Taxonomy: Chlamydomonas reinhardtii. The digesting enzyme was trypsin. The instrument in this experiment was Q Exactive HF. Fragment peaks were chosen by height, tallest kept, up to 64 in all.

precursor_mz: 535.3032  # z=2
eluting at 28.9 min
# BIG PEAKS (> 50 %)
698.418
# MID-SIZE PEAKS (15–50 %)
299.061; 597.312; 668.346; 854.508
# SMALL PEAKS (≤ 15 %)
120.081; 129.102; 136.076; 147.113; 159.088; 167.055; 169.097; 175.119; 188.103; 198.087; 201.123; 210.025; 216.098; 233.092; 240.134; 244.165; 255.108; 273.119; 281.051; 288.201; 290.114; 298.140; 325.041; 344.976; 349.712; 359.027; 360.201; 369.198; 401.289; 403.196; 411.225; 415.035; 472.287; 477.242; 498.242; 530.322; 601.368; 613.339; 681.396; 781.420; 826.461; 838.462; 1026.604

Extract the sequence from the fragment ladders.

The precursor ion (m/z 535.3032, charge 2+) has a neutral mass of 1068.592 Da.

y series from the C-terminal end, starting value H2O + H+ (19.018):
y1 175.119: +156.101 = R
y2 288.201: +113.082 = L/I
y3 401.289: +113.088 = L/I
y4 530.322: +129.033 = E
y5 601.368: +71.046 = A
y6 698.418: +97.050 = P
y 854.508: +156.090 = possibly R, or G + V (order not shown)
Going from the last y ion to the whole peptide (MH+): 215.09 = possibly N + T, or Q + S (order not shown)

b series, read from the N-terminus, starting from a proton (1.007):
b2 216.098: +215.091 = possibly N + T, or Q + S (order not shown)
b3 273.119: +57.021 = G

Given the precursor mass, the b ion at 273.119 and the y ion at 698.418 break bonds that are 99.07 apart: V

Putting the steps together: [215.091 Da]GVPAELLR. This is not a full sequence. I and L are not distinguished.

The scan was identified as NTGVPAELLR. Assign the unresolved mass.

NT accounts for the 215.091 gap (calc. 215.091).
Calculated mass 1068.593 Da; observed 1068.592 Da.

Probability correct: 0.99
Peaks accounted for: 169.097 -> internal-PA; 175.119 -> y1; 188.103 -> a2; 198.087 -> b2-H2O; 216.098 -> b2; 255.108 -> b3-H2O; 273.119 -> b3; 288.201 -> y2; 298.140 -> internal-PAE; 349.712 -> y6(2+); 401.289 -> y3; 411.225 -> internal-PAEL; 530.322 -> y4; 601.368 -> y5; 681.396 -> y6-NH3; 698.418 -> y6; 854.508 -> y8